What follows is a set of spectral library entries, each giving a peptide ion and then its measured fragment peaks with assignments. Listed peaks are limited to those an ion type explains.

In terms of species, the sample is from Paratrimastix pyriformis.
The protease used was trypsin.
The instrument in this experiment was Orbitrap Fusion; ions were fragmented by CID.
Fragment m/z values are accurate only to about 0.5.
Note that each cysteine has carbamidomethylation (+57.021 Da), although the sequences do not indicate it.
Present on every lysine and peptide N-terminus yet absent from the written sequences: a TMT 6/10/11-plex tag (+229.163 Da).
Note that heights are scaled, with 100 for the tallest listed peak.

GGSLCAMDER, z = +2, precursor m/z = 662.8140
286.15 -> I=2 <y2-H2O>,
304.23 -> I=58 <y2>,
431.21 -> I=2 <b3>,
544.35 -> I=4 <b4>,
653.83 -> I=12 <prec-H2O++>,
704.35 -> I=5 <b5>,
775.30 -> I=7 <b6>,
906.52 -> I=6 <b7>,
1003.43 -> I=1 <b8-H2O>,
1021.47 -> I=100 <b8>,
1150.61 -> I=11 <b9>
Match confidence: 0.99

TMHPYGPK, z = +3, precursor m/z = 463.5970
303.19 -> I=2 <a1>,
331.25 -> I=3 <b1>,
348.71 -> I=7 <b4++>,
376.31 -> I=6 <y1>,
377.38 -> I=1 <y1 M+1>,
395.90 -> I=100 <y5++>,
430.44 -> I=29 <b5++>,
434.29 -> I=4 <a2>,
473.33 -> I=19 <y2>,
474.29 -> I=4 <y2 M+1>,
571.29 -> I=8 <a3>,
599.33 -> I=81 <b3>,
600.33 -> I=13 <b3 M+1>,
693.39 -> I=9 <y4>,
694.40 -> I=2 <y4 M+1>,
790.46 -> I=3 <y5>
Match confidence: 0.99